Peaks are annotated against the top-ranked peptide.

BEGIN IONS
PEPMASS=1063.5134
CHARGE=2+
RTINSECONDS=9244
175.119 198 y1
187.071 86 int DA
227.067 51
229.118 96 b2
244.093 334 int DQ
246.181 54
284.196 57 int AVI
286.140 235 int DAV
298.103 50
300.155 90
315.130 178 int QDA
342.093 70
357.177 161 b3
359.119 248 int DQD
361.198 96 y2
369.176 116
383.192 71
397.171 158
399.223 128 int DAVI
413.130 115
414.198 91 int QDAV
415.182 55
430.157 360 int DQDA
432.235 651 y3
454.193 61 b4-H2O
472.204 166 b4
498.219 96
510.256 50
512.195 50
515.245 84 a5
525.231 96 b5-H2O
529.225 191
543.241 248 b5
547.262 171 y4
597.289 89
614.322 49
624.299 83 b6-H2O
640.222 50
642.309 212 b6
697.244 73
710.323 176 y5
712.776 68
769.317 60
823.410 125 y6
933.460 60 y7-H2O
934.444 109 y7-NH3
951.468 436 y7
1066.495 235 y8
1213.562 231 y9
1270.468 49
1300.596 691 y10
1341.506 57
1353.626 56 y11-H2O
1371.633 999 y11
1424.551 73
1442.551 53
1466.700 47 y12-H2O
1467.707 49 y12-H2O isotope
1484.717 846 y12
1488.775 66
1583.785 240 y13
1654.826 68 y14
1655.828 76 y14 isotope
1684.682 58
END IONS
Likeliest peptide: LDQDAVIASFDQLYDAWR
Chance of being right: 0.99
Other candidates: none in contention
Monoisotopic mass: 2125.0116 Da | Precursor error: +0.3 ppm | Matched intensity: 81% | Bonds covered: 16 of 17 | Protein: Hyaluronan and proteoglycan link protein 1 (HAPLN1, P10915) | Position in protein: 182-199 | Species: Homo sapiens | Peptide ends: one end was not made by the enzyme | Order taken from the database: L1-D2

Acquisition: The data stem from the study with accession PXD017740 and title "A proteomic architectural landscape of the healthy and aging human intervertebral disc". The sample was obtained from Homo sapiens. Proteolytic enzyme: trypsin. Instrument: Orbitrap Fusion Lumos (fragmentation by HCD).